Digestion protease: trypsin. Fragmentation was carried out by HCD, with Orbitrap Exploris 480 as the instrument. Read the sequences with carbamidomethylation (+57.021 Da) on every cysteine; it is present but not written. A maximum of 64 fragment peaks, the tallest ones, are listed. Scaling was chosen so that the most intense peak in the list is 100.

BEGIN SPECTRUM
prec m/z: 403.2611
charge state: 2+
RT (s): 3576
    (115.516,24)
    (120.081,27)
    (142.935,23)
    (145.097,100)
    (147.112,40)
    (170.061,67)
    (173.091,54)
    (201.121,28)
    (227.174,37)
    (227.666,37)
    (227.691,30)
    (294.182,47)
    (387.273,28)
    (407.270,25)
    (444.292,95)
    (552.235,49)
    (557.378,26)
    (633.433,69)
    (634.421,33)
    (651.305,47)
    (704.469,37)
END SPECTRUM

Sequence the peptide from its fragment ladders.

The precursor at m/z 403.2611, charge 2+, has a neutral mass of 804.508 Da.

Series: y; read from: C-terminus; start: water plus a proton (19.018):
y1 147.112: +128.094 = K
y2 294.182: +147.070 = F
y3 407.270: +113.088 = L/I
y5 633.433: +226.163 = tentatively L/I + L/I
y6 704.469: +71.036 = A
From the final y ion to the full peptide (MH+): 101.05 = T

Sequence with mass gaps: TA[gap 226.163]LFK. L stands for leucine or isoleucine, which have the same mass.

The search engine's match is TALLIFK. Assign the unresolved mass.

226.163 Da is LL, whose residues add up to 226.168.
Peptide mass: 804.511 Da (calculated).

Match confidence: 0.99
Peaks accounted for: 147.112 = y1+, 294.182 = y2+, 407.270 = y3+, 633.433 = y5+, 704.469 = y6+, 173.091 = b2+, 145.097 = a2+, 227.174 = int LL, 120.081 = imm F